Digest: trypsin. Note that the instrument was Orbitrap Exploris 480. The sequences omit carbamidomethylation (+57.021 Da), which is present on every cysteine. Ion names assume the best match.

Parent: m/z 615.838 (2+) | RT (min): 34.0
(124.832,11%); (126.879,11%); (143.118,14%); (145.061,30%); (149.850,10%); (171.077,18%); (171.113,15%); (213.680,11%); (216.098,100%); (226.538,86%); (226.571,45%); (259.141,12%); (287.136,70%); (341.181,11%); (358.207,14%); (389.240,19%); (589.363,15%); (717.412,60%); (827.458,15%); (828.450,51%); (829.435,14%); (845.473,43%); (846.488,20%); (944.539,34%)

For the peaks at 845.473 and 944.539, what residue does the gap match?
Observed 99.066, residue mass 99.068, matched to valine (V).

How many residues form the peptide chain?
Residue count: 13.

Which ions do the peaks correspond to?
mz,ion
389.240,y3
589.363,y5
717.412,y7
845.473,y8
944.539,y9
145.061,b2
216.098,b3
287.136,b4
827.458,y8-18
828.450,y8-17
259.141,a4
143.118,int AV-28
171.113,int AV

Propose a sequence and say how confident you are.
SGAAVQGATVELK (0.99)